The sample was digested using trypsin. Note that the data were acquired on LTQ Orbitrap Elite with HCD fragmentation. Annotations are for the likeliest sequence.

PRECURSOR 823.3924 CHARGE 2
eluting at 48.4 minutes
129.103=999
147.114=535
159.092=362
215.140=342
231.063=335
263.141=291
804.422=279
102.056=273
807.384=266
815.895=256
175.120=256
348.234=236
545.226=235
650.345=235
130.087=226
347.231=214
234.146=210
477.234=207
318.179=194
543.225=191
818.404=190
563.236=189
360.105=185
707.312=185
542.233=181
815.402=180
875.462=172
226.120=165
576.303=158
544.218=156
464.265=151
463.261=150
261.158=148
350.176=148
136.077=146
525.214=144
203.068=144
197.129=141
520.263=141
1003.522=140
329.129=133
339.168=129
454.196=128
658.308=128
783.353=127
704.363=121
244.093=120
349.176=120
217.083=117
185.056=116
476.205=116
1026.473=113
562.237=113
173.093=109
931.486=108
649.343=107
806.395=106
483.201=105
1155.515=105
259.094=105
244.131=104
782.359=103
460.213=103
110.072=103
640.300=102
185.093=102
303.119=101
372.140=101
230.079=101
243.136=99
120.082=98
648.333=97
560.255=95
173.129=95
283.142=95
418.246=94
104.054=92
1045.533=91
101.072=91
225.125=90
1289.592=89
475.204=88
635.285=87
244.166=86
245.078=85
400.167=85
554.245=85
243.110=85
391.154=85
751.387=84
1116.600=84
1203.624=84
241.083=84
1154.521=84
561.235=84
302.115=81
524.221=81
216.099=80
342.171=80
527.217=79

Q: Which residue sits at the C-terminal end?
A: K = lysine.

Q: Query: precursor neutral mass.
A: The neutral mass is 1644.770 Da, from (m/z − 1.00728) × 2.

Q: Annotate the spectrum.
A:
147.114	y1 +K
234.146	y2 +S
349.176	y3 +D
477.234	y4 +Q
576.303	y5 +V
704.363	y6 +Q
818.404	y7 +N
931.486	y8 +L
1045.533	y9 +N
243.136	b2 +EL
129.103	y1-H2O
130.087	y1-NH3
225.125	b2-H2O
339.168	b3-H2O
454.196	b4-H2O
102.056	a1
215.140	a2
101.072	immonium Q

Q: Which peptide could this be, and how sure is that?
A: ELNDENLNQVQDSK [0.99]

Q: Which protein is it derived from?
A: Uncharacterized protein (CAALFM_C102490CA, Q5AIB5), residues 208 to 221.